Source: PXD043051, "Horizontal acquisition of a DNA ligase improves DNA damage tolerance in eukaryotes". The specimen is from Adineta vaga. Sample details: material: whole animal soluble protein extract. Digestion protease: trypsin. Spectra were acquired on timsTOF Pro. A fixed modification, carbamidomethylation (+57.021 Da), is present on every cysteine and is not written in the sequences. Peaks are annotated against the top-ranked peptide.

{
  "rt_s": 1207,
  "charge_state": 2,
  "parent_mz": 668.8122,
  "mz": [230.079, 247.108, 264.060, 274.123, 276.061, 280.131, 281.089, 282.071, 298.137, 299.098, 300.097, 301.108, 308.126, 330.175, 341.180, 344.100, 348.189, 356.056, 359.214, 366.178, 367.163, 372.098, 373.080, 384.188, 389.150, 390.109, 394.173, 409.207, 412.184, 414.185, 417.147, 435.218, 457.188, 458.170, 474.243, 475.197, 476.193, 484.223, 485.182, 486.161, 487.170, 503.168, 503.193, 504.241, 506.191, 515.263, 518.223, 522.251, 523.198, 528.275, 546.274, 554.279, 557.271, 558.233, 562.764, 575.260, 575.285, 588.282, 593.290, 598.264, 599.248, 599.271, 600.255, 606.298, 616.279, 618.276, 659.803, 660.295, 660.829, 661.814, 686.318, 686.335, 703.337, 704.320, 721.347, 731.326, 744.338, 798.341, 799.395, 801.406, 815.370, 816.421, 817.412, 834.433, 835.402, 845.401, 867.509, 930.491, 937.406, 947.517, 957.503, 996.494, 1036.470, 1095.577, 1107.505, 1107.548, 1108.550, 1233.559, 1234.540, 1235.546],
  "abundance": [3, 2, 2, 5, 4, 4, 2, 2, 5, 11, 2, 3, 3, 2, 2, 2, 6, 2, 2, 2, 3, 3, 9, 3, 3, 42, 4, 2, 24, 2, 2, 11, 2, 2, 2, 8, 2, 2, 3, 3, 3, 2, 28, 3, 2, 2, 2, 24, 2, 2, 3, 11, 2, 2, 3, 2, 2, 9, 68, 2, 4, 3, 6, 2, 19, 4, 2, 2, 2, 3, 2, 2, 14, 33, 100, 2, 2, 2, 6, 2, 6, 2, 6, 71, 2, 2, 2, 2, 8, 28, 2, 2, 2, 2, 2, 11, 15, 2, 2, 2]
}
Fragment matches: 348.189 (y4); 435.218 (y5); 522.251 (y6); 593.290 (y7); 721.347 (y8); 834.433 (y9); 947.517 (y10); 1107.548 (y11); 554.279 (y11^2); 230.079 (b2); 390.109 (b3); 503.193 (b4); 616.279 (b5); 744.338 (b6); 815.370 (b7); 330.175 (y4-H2O); 504.241 (y6-H2O); 575.285 (y7-H2O); 703.337 (y8-H2O); 704.320 (y8-NH3); 816.421 (y9-H2O); 817.412 (y9-NH3); 409.207 (y9-NH3^2); 930.491 (y10-NH3); 372.098 (b3-H2O); 373.080 (b3-NH3); 485.182 (b4-H2O); 486.161 (b4-NH3); 598.264 (b5-H2O); 599.248 (b5-NH3); 798.341 (b7-NH3); 475.197 (a4); 588.282 (a5); 659.803 (prec-H2O^2); 660.295 (prec-NH3^2); 274.123 (CL internal); 389.150 (DCL internal); 515.263 (CLIQ internal); 1108.550 (y11 13C)
First choice: NDCLIQASSGSGK, probability 99%
PTMs: only the fixed ones | Formula: C52H89N17O22S | Calculated mass: 1335.6089 Da | Explained intensity: 75% | Cleavages seen: 8 of 12 | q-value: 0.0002 | Protein match: RNA helicase (XAT740_LOCUS1156, A0A813QBI0) | Measured neutral mass: 1335.610 Da | Order taken from the database: N1-D2, G10-K13